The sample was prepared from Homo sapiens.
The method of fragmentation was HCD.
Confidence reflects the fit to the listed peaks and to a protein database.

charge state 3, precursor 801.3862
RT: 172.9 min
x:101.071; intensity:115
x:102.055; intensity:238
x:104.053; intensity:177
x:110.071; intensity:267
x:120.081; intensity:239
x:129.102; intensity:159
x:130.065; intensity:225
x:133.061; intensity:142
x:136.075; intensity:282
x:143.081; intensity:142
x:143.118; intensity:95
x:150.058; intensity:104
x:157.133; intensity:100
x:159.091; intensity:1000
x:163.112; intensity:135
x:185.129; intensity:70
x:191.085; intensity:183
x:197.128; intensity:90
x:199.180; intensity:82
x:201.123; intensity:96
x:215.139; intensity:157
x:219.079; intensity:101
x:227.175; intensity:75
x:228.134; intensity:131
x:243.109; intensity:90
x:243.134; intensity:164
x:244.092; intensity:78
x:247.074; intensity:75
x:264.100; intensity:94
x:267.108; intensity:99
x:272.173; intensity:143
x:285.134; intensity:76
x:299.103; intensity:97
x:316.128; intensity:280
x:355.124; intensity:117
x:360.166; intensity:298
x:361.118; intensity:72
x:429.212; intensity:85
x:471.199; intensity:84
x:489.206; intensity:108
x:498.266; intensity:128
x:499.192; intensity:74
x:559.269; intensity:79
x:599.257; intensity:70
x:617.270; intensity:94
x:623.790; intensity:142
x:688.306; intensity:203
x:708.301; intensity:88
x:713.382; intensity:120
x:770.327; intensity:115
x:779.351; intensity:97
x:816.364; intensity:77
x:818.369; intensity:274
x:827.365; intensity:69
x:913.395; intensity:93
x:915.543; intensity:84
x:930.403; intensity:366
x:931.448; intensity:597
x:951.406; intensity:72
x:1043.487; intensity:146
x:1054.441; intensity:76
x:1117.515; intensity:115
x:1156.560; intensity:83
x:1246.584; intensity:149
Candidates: {"SMGGKEDLIWELLNQAQEHFG": "confident"}
Elemental formula: C106H160N28O34S
Error: -0.2 ppm
Intensity explained: 66%
Bonds covered: 12 of 20
Order not fixed by the main ion series: S1-M2, G3-L8, H19-G21
Interpreted peaks: imm(Q) (101.071), imm(E) (102.055), imm(M) (104.053), imm(H) (110.071), imm(F) (120.081), imm(W) (159.091), a2 (191.085), LI-28 internal (199.180), EL-28 internal (215.139), b2 (219.079), LI internal (227.175), LN internal (228.134), NQ internal (243.109), EL internal (243.134), EH internal (267.108), HF internal (285.134), WE internal (316.128), y3 (360.166), IWE internal (429.212), y4-18 (471.199), y4 (489.206), b10^2 (559.269), y5-18 (599.257), y5 (617.270), b11^2 (623.790), y6 (688.306), y7 (816.364), b8 (818.369), y8 (930.403), b9 (931.448), y9 (1043.487), b10 (1117.515), y10 (1156.560), b11 (1246.584)